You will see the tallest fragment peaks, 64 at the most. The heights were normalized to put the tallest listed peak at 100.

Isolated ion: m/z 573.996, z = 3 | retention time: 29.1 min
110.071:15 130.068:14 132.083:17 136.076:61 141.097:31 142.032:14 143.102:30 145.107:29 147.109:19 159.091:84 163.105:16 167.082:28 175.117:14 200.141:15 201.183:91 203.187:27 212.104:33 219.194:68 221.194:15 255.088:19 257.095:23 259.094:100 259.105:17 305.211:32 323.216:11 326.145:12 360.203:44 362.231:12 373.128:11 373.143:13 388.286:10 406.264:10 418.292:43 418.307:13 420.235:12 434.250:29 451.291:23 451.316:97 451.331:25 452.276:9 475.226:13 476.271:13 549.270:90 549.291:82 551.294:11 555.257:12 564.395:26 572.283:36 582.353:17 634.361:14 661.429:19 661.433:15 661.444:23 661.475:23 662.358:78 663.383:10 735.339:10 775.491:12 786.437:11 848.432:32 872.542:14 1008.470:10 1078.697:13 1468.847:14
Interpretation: (+304.21)-EDLWPNPLK(+304.21) 0.99
Chemical formula: C66[13C]14H126N18[15N]2O21 | Matched intensity: 30% | Bond coverage: 8 of 8 | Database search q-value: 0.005
Labelled peaks: imm. W = 159.091, whole tag = 305.211, b1 = 434.250, y1 = 451.316, b2 = 549.270, y2 = 564.395, a3 = 634.361, y3 = 661.444, b3 = 662.358, y4 = 775.491, b4 = 848.432, y5 = 872.542

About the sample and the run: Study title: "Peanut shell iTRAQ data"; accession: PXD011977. Source species: Arachis hypogaea. The sample: run type: fraction series; material: shell; extract: high-pH reversed-phase peptide fraction; itraq channels: mixed treatment conditions. Digest: trypsin. Spectrometer: TripleTOF 5600.